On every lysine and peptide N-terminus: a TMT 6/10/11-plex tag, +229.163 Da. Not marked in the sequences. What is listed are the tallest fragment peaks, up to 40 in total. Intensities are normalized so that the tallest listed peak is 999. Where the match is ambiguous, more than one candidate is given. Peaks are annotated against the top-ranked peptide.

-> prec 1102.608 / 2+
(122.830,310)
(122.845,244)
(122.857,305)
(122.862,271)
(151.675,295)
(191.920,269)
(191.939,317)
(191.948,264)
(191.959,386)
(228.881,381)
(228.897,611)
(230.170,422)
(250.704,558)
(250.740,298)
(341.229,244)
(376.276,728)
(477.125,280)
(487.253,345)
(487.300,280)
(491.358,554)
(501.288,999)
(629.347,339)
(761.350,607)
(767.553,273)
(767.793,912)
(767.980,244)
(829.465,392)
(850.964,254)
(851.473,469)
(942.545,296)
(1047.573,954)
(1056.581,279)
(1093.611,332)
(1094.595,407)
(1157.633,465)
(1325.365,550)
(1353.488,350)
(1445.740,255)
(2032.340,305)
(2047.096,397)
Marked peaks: y_1 = 376.28, y_8 = 1047.57, b_3 = 501.29, b_4 = 629.35, b_6 = 829.47, b_7 = 942.55, b_8 = 1056.58, b_9 = 1157.63, p-H2O++ = 1093.61, intact tag = 230.17
Leading candidate: VGDQVTINTPGGEMTVK
Probability correct: 0.90
Modified residues: only the fixed ones | Elemental formula: C89[13C]8H164N22[15N]2O31S | Theoretical neutral mass: 2203.1924 Da | Share of listed intensity explained: 32% | Backbone bonds with an ion: 7 of 16 | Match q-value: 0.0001 | Source protein: Transcription elongation factor GreA (greA, A0A0E3CRS6) | Residues: 134-150 | Organism: Lacticaseibacillus rhamnosus | Precursor neutral mass: 2203.201 Da | Order taken from the database: V1-D3, V5-T6, P10-V16

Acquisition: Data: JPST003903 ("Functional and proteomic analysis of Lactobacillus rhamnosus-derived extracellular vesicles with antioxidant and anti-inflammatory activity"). Sample origin: Lacticaseibacillus rhamnosus. Sample details: strain: BS-Pro-8 (KCTC 15876BP); material: bacterial vesicles (extracellular vesicles and cell-derived vesicles, pooled); method: TMT 6-plex, nano-LC C18, Orbitrap Exploris 480; tmt channels: extracellular vesicles and cell-derived vesicles. Enzymatic digestion was performed using trypsin. Fragmentation = HCD.